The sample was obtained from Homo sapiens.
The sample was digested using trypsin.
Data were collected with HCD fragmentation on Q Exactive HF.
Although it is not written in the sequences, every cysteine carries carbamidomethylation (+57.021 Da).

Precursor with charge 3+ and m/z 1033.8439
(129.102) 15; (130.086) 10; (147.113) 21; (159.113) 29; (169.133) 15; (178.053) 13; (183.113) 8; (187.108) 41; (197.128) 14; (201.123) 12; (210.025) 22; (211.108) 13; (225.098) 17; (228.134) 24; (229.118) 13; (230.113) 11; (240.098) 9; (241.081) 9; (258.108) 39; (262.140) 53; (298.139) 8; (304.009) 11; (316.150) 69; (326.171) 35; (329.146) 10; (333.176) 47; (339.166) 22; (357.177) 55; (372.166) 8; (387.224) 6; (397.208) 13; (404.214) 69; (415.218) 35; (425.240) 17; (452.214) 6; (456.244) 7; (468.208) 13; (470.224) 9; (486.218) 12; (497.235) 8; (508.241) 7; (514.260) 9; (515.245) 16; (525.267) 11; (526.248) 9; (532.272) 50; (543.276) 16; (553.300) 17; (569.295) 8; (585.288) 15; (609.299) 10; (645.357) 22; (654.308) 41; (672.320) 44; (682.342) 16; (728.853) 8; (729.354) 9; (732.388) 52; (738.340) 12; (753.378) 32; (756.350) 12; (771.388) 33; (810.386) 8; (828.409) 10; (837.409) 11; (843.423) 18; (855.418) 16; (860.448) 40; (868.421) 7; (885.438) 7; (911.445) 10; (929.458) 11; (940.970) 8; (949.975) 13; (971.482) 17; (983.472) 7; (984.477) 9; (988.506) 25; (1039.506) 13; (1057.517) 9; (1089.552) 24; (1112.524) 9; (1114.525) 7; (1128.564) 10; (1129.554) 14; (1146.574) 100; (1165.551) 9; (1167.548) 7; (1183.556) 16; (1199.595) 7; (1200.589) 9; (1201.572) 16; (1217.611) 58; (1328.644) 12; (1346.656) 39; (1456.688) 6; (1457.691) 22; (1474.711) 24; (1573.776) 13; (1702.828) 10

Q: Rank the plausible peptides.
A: SVEVQEVGTQGSPVEVQEAGTQQSLQAAN[+0.9840]K - firm

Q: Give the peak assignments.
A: 129.102 (y1-H2O), 130.086 (y1-NH3), 147.113 (y1), 159.113 (a2), 169.133 (int. PV-CO), 183.113 (int. SL-H2O), 187.108 (b2), 197.128 (int. PV), 201.123 (int. SL), 211.108 (int. VE-H2O), 228.134 (int. VQ), 229.118 (int. VE), 230.113 (int. TQ), 240.098 (int. QE-H2O), 258.108 (int. QE), 262.140 (y2), 298.139 (b3-H2O), 316.150 (b3), 326.171 (int. PVE), 329.146 (int. QEA), 333.176 (y3), 339.166 (int. EVQ-H2O), 357.177 (int. EVQ), 387.224 (a4), 397.208 (b4-H2O), 404.214 (y4), 415.218 (b4), 425.240 (int. PVEV), 456.244 (int. VEVQ), 486.218 (int. EVQE), 515.245 (y5-NH3), 525.267 (b5-H2O), 526.248 (b5-NH3), 532.272 (y5), 543.276 (b5), 553.300 (int. PVEVQ), 645.357 (y6), 654.308 (b6-H2O), 672.320 (b6), 682.342 (int. PVEVQE), 728.853 (y14-H2O(2+)), 729.354 (y14-H2O(2+) isotope), 732.388 (y7), 753.378 (b7-H2O), 771.388 (b7), 828.409 (b8), 843.423 (y8-NH3), 860.448 (y8), 911.445 (b9-H2O), 929.458 (b9), 940.970 (y18-H2O(2+)), 949.975 (y18(2+)), 971.482 (y9-NH3), 988.506 (y9), 1039.506 (b10-H2O), 1057.517 (b10), 1089.552 (y10), 1128.564 (y11-H2O), 1129.554 (y11-NH3), 1146.574 (y11), 1183.556 (b12-H2O), 1199.595 (y12-H2O), 1200.589 (y12-NH3), 1201.572 (b12), 1217.611 (y12), 1328.644 (y13-H2O), 1346.656 (y13), 1457.691 (y14-NH3), 1474.711 (y14), 1573.776 (y15), 1702.828 (y16)

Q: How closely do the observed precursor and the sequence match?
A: Calculation gives m/z 1033.8407, hence an error of +3.1 ppm.

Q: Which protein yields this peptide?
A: KH domain-containing protein 3 (KHDC3L, Q587J8), residues 159 to 188.

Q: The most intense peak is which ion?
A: The peak at m/z 1146.574 is the ion y11, which here means the last 11 residues (GTQQSLQAANK), charge 1+.

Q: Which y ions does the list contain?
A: y1, y2, y3, y4, y5, y6, y7, y8, y9, y10, y11, y12, y13, y14, y15, y16 and y18.